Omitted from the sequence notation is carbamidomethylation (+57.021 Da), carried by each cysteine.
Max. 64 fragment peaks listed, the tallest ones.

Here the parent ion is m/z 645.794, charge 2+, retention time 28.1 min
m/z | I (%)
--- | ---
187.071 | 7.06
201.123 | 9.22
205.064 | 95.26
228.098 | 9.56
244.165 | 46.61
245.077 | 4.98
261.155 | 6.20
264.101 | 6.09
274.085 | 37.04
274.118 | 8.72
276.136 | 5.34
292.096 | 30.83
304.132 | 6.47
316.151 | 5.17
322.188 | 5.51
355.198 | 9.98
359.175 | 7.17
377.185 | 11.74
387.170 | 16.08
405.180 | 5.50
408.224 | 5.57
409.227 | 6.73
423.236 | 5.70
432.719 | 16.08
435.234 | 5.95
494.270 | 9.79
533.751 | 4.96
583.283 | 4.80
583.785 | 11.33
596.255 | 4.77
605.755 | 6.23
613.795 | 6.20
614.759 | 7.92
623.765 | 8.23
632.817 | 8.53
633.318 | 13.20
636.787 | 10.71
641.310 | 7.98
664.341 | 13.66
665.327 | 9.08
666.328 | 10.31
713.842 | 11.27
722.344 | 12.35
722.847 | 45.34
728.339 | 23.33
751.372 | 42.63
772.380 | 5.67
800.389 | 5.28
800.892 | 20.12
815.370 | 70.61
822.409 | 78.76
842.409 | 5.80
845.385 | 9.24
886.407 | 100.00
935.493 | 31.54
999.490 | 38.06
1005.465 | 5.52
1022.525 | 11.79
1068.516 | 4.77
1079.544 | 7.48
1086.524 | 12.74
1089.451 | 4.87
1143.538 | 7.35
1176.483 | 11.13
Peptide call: M(ox)GSIASSM(ox)ATFR
How sure: confident
Monoisotopic mass: 1289.5744 Da
Share of listed intensity explained: 66%
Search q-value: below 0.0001
Protein: Mitochondrial import receptor subunit-like protein (CTHT_0062880, G0SE88)
Residues: 450-461
Protein's organism: Chaetomium thermophilum
Measured neutral mass: 1289.573 Da
Residues whose order the peaks leave open: F11-R12
Peak assignments:
- 201.123: internal SI
- 205.064: b2
- 228.098: b3-CH4SO
- 264.101: a3
- 274.085: b3-H2O
- 292.096: b3
- 322.188: y2
- 377.185: a4
- 387.170: b4-H2O
- 405.180: b4
- 423.236: y3
- 494.270: y4
- 613.795: precursor-CH4SO²⁺
- 636.787: precursor-H2O²⁺
- 641.310: y5
- 664.341: y6-CH4SO
- 728.339: y6
- 751.372: y7-CH4SO
- 815.370: y7
- 822.409: y8-CH4SO
- 886.407: y8
- 935.493: y9-CH4SO
- 999.490: y9
- 1022.525: y10-CH4SO
- 1068.516: y10-H2O
- 1079.544: y11-CH4SO
- 1086.524: y10
- 1143.538: y11

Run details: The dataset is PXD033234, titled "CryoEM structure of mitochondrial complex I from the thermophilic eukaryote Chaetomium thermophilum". The specimen is from Thermochaetoides thermophila. Conditions of this sample: material: purified mitochondrial complex I. The peptides result from digestion with trypsin. The mass spectrometer used was Orbitrap Fusion Lumos, with HCD as the fragmentation method.